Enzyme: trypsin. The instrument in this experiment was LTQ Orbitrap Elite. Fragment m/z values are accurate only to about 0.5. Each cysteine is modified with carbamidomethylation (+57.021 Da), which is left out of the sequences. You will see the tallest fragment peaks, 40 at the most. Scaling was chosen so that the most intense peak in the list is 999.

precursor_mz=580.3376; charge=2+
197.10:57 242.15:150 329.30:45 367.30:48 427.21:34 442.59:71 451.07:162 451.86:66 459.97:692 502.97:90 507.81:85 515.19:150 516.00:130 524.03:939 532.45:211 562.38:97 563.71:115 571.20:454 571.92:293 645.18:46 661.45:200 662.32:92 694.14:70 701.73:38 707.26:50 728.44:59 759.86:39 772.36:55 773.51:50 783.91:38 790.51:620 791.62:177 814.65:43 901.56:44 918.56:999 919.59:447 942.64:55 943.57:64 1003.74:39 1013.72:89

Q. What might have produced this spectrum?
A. IKKEESVQAK - very strong

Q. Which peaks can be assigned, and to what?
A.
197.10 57 ?
242.15 150 b2
329.30 45 y3-NH3
367.30 48 ?
427.21 34 ?
442.59 71 ?
451.07 162 y8-H2O^2+
451.86 66 ?
459.97 692 y8^2+
502.97 90 ?
507.81 85 ?
515.19 150 ?
516.00 130 ?
524.03 939 y9^2+
532.45 211 y5
562.38 97 ?
563.71 115 ?
571.20 454 p-H2O^2+
571.92 293 ?
645.18 46 ?
661.45 200 y6
662.32 92 y6 13C
694.14 70 ?
701.73 38 ?
707.26 50 ?
728.44 59 ?
759.86 39 ?
772.36 55 ?
773.51 50 ?
783.91 38 ?
790.51 620 y7
791.62 177 y7 13C
814.65 43 b7
901.56 44 y8-NH3
918.56 999 y8
919.59 447 y8 13C
942.64 55 b8
943.57 64 ?
1003.74 39 ?
1013.72 89 b9